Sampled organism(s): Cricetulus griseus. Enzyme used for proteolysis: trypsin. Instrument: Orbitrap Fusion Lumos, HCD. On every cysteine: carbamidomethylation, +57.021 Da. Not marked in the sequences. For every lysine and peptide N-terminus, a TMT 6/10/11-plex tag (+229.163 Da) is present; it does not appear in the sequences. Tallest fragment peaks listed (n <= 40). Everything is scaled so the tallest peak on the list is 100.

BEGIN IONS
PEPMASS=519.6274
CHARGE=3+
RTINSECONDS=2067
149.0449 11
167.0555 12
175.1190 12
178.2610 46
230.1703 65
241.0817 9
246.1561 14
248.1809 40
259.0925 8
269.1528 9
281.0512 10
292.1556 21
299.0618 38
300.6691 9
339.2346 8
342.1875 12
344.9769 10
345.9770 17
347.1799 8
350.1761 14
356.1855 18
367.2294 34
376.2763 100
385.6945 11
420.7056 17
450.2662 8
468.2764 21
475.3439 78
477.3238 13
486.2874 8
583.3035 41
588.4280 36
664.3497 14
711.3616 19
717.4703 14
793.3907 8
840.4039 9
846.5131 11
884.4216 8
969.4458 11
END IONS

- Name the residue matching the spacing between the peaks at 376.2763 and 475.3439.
  The residue mass of valine (V) is 99.0684, which matches the gap of 99.0676.

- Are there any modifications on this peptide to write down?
  Yes: deamidation on N3.

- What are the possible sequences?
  {"HTN(deam)QEELVK": "99%"}

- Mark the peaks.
  y1+	376.28
y2+	475.34
tag ion	230.17
b3+	583.30
y3+	588.43
b1+	367.23
b3++	292.16
b2+	468.28
b4+	711.36
b4++	356.19
b5++	420.71
y4+	717.47
b6+	969.45
y5+	846.51
b5+	840.40
internal EE-H2O	241.08
b2-H2O+	450.27
b4-H2O++	347.18
a1+	339.23
internal EE	259.09

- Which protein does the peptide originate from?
  Collagen alpha-3(VI) chain (LOC103164567, A0A9J7GSS1), residues 1369 to 1377; it is shared, with other genes numbering 3.

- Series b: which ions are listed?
  b1, b2, b3, b4, b5 and b6.

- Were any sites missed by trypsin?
  Missed sites: 0.

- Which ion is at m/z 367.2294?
  m/z 367.2294, ion b1+, the first residue (H), charge 1+.